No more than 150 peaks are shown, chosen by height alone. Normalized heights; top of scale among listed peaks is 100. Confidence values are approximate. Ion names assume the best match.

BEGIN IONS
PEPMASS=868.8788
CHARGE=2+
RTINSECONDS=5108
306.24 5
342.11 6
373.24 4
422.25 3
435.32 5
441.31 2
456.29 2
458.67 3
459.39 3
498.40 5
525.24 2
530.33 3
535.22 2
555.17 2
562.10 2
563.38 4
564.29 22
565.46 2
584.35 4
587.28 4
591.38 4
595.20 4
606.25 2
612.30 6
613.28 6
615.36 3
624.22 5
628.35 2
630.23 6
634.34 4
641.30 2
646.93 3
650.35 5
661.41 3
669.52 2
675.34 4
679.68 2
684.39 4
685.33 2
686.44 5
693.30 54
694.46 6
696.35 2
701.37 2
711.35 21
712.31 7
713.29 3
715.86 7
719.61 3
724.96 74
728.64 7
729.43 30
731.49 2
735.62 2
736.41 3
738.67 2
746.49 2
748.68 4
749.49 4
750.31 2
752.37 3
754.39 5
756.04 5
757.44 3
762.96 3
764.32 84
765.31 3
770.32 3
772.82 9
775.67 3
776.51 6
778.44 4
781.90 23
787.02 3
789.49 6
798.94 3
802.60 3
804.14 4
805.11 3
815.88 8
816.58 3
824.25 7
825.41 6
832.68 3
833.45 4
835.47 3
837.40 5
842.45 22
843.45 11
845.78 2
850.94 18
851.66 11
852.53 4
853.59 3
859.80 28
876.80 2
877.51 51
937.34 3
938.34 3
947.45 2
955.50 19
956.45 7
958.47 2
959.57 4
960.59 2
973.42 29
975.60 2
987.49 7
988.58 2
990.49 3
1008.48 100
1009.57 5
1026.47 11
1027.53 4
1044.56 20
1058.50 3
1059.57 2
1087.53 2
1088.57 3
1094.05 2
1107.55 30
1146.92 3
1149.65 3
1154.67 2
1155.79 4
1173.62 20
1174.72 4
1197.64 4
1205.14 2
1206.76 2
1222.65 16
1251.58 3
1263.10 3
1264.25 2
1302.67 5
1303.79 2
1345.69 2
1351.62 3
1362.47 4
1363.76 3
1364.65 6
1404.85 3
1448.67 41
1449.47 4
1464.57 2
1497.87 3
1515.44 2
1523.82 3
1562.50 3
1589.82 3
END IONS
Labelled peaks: y_2 at 306.24, y_3 at 435.32, y_4 at 564.29, y_4 M+1 at 565.46, b_6-H2O at 612.30, b_6-NH3 at 613.28, b_6 at 630.23, y_5-H2O at 675.34, y_5 at 693.30, y_5 M+1 at 694.46, b_7-H2O at 711.35, y_12^2 at 724.96, b_7 at 729.43, y_6 at 764.32, y_6 M+1 at 765.31, y_13-H2O^2 at 772.82, y_13^2 at 781.90, b_8-H2O at 842.45, b_8-H2O M+1 at 843.45, p-H2O^2 at 859.80, y_7 at 877.51, b_9-H2O at 955.50, b_9 at 973.42, y_8-H2O at 990.49, y_8 at 1008.48, y_8 M+1 at 1009.57, b_10-H2O at 1026.47, b_10 at 1044.56, y_9 at 1107.55, b_11 at 1173.62, b_11 M+1 at 1174.72, y_10 at 1222.65, b_12 at 1302.67, b_12 M+1 at 1303.79, y_11 at 1351.62, y_12 at 1448.67, y_12 M+1 at 1449.47
Possible identities:
1. SSNPEDVMLAEEEMR, 99%
Formula: C69H113N19O29S2; Calculated monoisotopic mass: 1735.7393 Da; Share of listed intensity explained: 66%; Cleavages seen: 12 of 14; Protein match: Aryl-phospho-beta-D-glucosidase BglA (bglA, P42973); Species: Bacillus subtilis; Stretches of unproven order: M14-R15

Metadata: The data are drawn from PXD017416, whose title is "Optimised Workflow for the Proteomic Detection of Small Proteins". The sample comes from Bacillus subtilis subsp. subtilis str. 168. Conditions of this sample: strain: 168 trp+; material: cells; extract: trypsin digest; method: LTQ Orbitrap Elite, CID. Digestion protease: trypsin. Acquired with CID fragmentation. Low-resolution MS/MS; allow 0.5 m/z on fragment masses.